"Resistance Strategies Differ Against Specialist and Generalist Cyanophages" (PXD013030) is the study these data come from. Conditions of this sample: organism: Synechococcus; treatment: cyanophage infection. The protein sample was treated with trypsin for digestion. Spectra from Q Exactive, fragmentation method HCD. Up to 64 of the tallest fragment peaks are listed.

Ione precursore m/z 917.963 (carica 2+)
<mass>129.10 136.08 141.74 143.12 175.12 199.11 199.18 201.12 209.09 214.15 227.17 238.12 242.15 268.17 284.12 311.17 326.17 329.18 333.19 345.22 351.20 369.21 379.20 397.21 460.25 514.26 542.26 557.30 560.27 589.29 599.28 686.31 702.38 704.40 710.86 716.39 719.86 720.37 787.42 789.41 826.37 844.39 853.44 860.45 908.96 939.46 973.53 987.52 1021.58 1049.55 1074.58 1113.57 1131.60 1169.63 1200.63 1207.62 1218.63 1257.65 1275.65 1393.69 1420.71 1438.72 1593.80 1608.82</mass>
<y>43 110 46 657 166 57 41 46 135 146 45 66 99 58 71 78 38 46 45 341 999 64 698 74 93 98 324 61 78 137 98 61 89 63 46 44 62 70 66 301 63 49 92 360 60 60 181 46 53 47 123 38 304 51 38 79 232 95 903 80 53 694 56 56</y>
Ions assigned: 175.12 is y1; 345.22 is y3; 460.25 is y4; 589.29 is y5; 702.38 is y6; 789.41 is y7; 860.45 is y8; 973.53 is y9; 1074.58 is y10; 1131.60 is y11; 1218.63 is y12; 1275.65 is y13; 1438.72 is y14; 719.86 is y14^2+; 1608.82 is y16; 853.44 is y17^2+; 284.12 is b3; 397.21 is b4; 560.27 is b5; 557.30 is y11-H2O^2+; 1257.65 is y13-H2O; 1420.71 is y14-H2O; 710.86 is y14-H2O^2+; 209.09 is b2-H2O; 379.20 is b4-H2O; 542.26 is b5-H2O; 599.28 is b6-H2O; 686.31 is b7-H2O; 844.39 is b9-H2O; 199.11 is a2; 369.21 is a4; 908.96 is prec-H2O^2+; 201.12 is internal SI; 268.17 is internal PGI; 136.08 is imm Y; 720.37 is y14^2+ isotope
Rank 1: EPGIYGSGTLASIEDGLR (99%)
PTMs: none
Molecular formula: C79H127N21O29
Monoisotopic mass: 1833.9109 Da
Matched intensity: 67%
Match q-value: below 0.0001
Stretches of unproven order: G16-L17